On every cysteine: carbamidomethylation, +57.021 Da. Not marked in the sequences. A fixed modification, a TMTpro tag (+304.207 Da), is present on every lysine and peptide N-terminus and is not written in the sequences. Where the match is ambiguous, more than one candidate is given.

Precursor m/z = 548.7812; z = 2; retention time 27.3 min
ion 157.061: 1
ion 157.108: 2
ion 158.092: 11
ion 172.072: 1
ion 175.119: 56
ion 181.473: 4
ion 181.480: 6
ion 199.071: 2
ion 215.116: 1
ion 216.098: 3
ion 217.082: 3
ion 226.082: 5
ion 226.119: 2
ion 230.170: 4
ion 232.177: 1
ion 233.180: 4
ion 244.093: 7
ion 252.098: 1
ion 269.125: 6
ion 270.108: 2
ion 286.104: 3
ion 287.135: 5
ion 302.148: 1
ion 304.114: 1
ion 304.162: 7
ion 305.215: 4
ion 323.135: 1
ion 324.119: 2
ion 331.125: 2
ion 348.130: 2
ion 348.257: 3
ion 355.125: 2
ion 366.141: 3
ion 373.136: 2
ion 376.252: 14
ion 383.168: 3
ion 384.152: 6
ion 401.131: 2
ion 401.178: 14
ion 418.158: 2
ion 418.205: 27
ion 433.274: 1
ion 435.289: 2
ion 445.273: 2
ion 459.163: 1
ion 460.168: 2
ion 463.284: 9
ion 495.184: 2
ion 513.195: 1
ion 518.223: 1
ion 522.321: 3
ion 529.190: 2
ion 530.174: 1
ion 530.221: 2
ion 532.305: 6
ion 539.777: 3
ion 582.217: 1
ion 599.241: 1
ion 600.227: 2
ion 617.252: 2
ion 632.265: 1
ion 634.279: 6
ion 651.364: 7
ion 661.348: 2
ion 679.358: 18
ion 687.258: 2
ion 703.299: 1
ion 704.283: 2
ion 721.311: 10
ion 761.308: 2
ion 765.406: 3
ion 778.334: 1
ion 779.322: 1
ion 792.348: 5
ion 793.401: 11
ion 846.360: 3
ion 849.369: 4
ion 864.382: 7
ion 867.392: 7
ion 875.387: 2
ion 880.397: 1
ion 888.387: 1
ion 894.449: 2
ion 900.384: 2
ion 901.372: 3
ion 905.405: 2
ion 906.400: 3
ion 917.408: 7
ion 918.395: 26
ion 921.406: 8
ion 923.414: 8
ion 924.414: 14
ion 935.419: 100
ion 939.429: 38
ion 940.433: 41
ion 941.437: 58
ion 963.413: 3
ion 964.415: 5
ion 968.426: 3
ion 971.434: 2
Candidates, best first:
1) ASSENER, 98%
Mods: only the fixed ones
Theoretical neutral mass: 1095.5481 Da
Explained intensity: 35%
Bonds covered: 5 of 6
Identified fragments: y1-H2O 157.11 | y1-NH3 158.09 | y1 175.12 | int(SSE-H2O) 286.10 | y2-NH3 287.14 | int(SSE) 304.11 | y2 304.16 | tag ion 305.22 | int(SEN) 331.13 | a1 348.26 | int(ENE-H2O) 355.13 | int(ENE) 373.14 | b1 376.25 | y3-NH3 401.18 | int(SSEN) 418.16 | y3 418.21 | a2 435.29 | b2-H2O 445.27 | int(SENE) 460.17 | b2 463.28 | a3 522.32 | y4-NH3 530.22 | b3-H2O 532.31 | p-H2O 2+ 539.78 | y5-NH3 617.25 | y5 634.28 | a4 651.36 | b4-H2O 661.35 | b4 679.36 | y6-H2O 703.30 | y6-NH3 704.28 | y6 721.31 | a5 765.41 | b5 793.40

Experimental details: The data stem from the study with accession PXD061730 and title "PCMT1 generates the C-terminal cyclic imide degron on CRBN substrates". The study's record names Homo sapiens and Mus musculus. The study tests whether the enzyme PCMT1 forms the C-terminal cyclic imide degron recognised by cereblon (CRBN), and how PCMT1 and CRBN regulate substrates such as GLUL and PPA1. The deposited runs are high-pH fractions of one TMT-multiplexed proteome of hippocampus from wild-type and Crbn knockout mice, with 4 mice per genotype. enzyme=trypsin. Fragment spectra were generated by HCD and measured on Orbitrap Eclipse.